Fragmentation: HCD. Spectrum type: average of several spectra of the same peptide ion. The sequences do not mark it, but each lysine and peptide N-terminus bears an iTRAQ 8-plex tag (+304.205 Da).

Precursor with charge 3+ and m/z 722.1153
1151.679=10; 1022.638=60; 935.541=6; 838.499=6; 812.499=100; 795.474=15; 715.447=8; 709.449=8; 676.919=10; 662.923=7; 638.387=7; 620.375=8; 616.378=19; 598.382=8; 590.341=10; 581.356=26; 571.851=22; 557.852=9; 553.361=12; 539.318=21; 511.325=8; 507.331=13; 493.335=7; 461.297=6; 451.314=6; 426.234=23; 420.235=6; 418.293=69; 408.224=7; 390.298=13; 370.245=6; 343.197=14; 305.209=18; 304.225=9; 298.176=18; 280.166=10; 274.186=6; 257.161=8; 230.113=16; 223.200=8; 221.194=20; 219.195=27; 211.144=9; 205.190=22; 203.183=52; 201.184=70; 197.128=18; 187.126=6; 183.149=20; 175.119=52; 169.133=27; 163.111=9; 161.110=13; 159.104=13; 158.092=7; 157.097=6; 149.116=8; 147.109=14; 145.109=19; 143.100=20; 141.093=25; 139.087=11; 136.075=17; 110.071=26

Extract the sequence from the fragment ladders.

The neutral mass calculated from the precursor m/z 722.1153 and charge 3+ is 2163.324 Da.

y series, C-terminal end first, starting from the mass of water plus a proton (19.018):
y1 175.119: +156.101 = R
y2 274.186: +99.067 = V
y? 616.378: +342.192 = a mass that would fit R + W
y? 715.447: +99.069 = V
y? 812.499: +97.052 = P
y? 1022.638: +210.139 = a mass that would fit L/I + P
y? 1151.679: +129.041 = E
From the final y ion to the whole peptide (MH+): 1012.65 = a stretch that the mass alone does not identify

b series, reading in from the N-terminus, initial value a proton (1.007):
b1 418.293: +417.286 = L/I with the terminal +304.21
b2 581.356: +163.063 = Y

From b 581.356, y 1151.679 and the neutral mass: 432.30 = K(+304.21)

From these steps alone: LYKE<210.139>PV<342.192>VR. I and L are not distinguished.

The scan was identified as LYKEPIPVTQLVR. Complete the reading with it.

210.139: PI, 210.137 by calculation
342.192: TQL, 342.190 by calculation
Its calculated mass is 2163.324 Da, and the precursor gives 2163.324.

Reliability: very high, 99%
Fragment assignments:
- y1 +R, 175.119
- y2 +V, 274.186
- y5 +TQL, 616.378
- y6 +V, 715.447
- y7 +P, 812.499
- y9 +PI, 1022.638
- y10 +E, 1151.679
- b1 +L, 418.293
- b2 +Y, 581.356
- b3++ +K, 507.331
- b4++ +E, 571.851
- b5++ +P, 620.375
- b6++ +I, 676.919
- y1-NH3, 158.092
- y2-NH3, 257.161
- y3-NH3, 370.245
- y7-NH3, 795.474
- a1, 390.298
- a2, 553.361
- int PV-CO, 169.133
- int PI-CO, 183.149
- int PV, 197.128
- int PI, 211.144
- int TQ, 230.113
- int PVT-H2O, 280.166
- int PVT, 298.176
- int TQL, 343.197
- int PVTQ, 426.234
- int PVTQL, 539.318
- int PVTQLV, 638.387
- imm(Y), 136.075
- intact tag, 305.209